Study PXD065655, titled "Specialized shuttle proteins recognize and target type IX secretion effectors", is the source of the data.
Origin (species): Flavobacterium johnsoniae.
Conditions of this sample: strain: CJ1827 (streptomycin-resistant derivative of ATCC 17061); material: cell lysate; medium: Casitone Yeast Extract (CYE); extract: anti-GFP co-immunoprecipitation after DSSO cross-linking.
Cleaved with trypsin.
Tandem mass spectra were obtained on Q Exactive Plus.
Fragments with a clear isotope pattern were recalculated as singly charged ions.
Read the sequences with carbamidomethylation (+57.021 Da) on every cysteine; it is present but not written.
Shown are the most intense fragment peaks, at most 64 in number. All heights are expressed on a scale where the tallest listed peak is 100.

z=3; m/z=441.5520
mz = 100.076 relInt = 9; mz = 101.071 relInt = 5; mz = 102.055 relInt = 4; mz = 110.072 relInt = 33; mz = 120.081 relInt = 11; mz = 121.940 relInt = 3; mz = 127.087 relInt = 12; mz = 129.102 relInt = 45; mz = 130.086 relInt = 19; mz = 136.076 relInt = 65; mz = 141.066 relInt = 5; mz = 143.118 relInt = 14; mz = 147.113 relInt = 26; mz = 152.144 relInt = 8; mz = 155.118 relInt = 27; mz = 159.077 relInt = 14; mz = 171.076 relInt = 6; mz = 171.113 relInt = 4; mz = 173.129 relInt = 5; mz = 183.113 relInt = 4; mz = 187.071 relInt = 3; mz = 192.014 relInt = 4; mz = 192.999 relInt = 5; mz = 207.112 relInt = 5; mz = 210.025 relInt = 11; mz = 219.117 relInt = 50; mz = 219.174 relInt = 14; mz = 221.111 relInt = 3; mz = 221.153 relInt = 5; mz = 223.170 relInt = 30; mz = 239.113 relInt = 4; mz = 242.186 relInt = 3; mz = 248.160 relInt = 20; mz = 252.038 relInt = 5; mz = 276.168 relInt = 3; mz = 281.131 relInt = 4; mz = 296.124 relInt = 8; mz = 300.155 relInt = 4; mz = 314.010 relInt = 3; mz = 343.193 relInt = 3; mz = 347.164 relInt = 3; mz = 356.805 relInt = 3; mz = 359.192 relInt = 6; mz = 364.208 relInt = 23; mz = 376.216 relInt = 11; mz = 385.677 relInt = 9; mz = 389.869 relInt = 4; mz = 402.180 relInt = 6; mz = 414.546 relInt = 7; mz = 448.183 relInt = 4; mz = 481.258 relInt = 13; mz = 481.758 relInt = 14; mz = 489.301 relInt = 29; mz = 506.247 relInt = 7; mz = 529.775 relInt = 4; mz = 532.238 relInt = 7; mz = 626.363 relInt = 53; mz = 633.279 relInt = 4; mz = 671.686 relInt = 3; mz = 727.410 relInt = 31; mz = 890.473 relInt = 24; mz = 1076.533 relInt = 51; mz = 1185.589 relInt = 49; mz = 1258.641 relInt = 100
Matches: {"M(+15.99)VDAYTHIQTK": 0.99}
Molecular formula: C57H91N15O19S | Calculated mass: 1321.6336 Da | Bond coverage: 9 of 10 | Precursor neutral mass: 1321.634 Da | Residues the ladder does not order: M1-V2
Fragment assignments: [(101.071, "imm Q"), (110.072, "imm H"), (129.102, "y1-H2O"), (130.086, "y1-NH3"), (136.076, "imm Y"), (147.113, "y1"), (159.077, "int DA-CO"), (183.113, "b2-CH4SO"), (187.071, "int DA"), (219.117, "a2"), (239.113, "int TH"), (248.160, "y2"), (359.192, "y3-NH3"), (364.208, "y6^2+"), (376.216, "y3"), (402.180, "int YTH"), (481.258, "y8^2+"), (481.758, "y8^2+ isotope"), (489.301, "y4"), (532.238, "b5-CH4SO"), (626.363, "y5"), (727.410, "y6"), (890.473, "y7"), (1076.533, "y9")]